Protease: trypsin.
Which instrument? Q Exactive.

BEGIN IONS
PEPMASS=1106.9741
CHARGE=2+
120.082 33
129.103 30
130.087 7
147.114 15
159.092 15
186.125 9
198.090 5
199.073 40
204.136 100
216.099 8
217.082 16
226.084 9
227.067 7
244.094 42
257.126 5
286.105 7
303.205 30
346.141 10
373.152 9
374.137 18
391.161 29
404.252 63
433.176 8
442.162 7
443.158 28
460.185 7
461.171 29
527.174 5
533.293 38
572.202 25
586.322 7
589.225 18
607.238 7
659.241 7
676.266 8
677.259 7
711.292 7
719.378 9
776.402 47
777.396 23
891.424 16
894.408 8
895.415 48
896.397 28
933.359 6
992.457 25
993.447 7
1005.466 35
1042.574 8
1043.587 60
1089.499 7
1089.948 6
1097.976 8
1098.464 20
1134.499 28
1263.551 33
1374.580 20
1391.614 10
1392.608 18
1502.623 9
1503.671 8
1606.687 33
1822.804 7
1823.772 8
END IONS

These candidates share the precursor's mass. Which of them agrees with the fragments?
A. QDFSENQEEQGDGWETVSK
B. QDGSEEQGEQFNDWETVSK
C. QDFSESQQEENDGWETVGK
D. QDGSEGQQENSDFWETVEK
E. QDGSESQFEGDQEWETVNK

Answer: C
Count the b and y ions that match: 6 for A, 2 for B, 17 for C, 2 for D and 3 for E.

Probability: 0.99
Matched peaks:
147.114: y1
204.136: y2
303.205: y3
404.252: y4
533.293: y5
719.378: y6
776.402: y7
891.424: y8
1005.466: y9
1134.499: y10
1263.551: y11
1391.614: y12
1606.687: y14
1822.804: y16
244.094: b2
391.161: b3
607.238: b5
129.103: y1-H2O
130.087: y1-NH3
186.125: y2-H2O
1374.580: y12-NH3
1502.623: y13-NH3
226.084: b2-H2O
227.067: b2-NH3
373.152: b3-H2O
374.137: b3-NH3
460.185: b4-H2O
461.171: b4-NH3
589.225: b5-H2O
676.266: b6-H2O
933.359: b8-NH3
216.099: a2
1097.976: precursor-H2O++
1098.464: precursor-NH3++
199.073: int SE-H2O
217.082: int SE
257.126: int QQ
120.082: F immonium
159.092: W immonium